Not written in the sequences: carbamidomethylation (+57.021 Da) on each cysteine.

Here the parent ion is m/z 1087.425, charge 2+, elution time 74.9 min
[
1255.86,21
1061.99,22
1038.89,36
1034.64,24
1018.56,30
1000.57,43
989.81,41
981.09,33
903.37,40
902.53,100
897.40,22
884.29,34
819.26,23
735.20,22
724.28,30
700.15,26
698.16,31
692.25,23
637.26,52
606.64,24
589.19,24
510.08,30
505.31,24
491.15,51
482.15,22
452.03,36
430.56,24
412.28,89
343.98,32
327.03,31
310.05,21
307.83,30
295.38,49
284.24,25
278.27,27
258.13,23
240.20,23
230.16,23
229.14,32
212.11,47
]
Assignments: y4 510.08; y6 +PK 735.20; y7 +S[+79.9663] 902.53; b2 +NN 229.14; b3 +D 343.98; y4-H3PO4 412.28; y6-H3PO4 637.26; y9-H3PO4 1000.57; b2-NH3 212.11; b3-NH3 327.03; b6-NH3 700.15; p-H3PO4++ 1038.89; y7 isotope 903.37
Matches:
* NNDEEDDEDPVS[+79.9663]PKPVS[+79.9663]K - 90%
PTMs: phosphorylation on S12 and phosphorylation on S17
Calculated mass: 2172.8137 Da
Share of listed intensity explained: 43%

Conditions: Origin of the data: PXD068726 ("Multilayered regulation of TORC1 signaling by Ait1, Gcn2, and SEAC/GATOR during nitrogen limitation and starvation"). The biological material was derived from Saccharomyces cerevisiae. The proteins were cleaved with trypsin. Instrument: Orbitrap Fusion Lumos. Low-resolution MS/MS; allow 0.5 m/z on fragment masses.